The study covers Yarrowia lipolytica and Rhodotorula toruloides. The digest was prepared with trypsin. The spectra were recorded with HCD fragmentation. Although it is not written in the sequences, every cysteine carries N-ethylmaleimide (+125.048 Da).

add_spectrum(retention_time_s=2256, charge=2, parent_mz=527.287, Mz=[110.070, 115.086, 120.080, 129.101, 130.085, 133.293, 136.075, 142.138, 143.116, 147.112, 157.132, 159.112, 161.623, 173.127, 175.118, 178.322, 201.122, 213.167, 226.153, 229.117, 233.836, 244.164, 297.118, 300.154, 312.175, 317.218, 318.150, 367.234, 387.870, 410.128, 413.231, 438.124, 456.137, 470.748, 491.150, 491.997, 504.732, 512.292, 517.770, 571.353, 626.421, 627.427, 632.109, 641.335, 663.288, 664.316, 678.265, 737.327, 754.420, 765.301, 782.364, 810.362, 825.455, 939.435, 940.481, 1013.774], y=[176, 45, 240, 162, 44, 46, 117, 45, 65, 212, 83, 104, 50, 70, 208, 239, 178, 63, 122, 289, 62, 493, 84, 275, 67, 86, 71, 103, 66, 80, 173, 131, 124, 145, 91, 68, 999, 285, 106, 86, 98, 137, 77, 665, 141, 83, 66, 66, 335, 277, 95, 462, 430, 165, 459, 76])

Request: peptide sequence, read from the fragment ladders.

At charge 2+, a precursor m/z of 527.287 gives a neutral mass of 1052.559 Da.

Reading from the C-terminal end, the y series starts at water plus a proton (19.018):
y1 175.118: +156.100 = R
y2 312.175: +137.057 = H
y4 512.292: +200.117 = a gap (could be L/I + S, or T + V, in either order)
y5 641.335: +129.043 = E
y6 754.420: +113.085 = L/I
y7 825.455: +71.035 = A
y8 940.481: +115.026 = D
Delta (MH+ - last y): 113.09 = L/I

Beginning at a proton (1.007), read the b ions from the N-terminus:
b2 229.117: +228.110 = a gap (could be D + L/I, or E + V, or M + P, in either order)
b3 300.154: +71.037 = A

Partial sequence: LDALE(200.117 Da)HR. L = Leu or Ile.

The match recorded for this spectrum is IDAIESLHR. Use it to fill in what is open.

200.117 Da is SL, whose residues add up to 200.116.
The whole peptide comes to 1052.561 Da, against 1052.559 measured.

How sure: 99%
Fragment annotation:
imm H: 110.070
y1: 175.118
a2: 201.122
b2: 229.117
b3: 300.154
y2: 312.175
y7²⁺: 413.231
y8²⁺: 470.748
y4: 512.292
y5: 641.335
y6: 754.420
y7: 825.455
y8: 940.481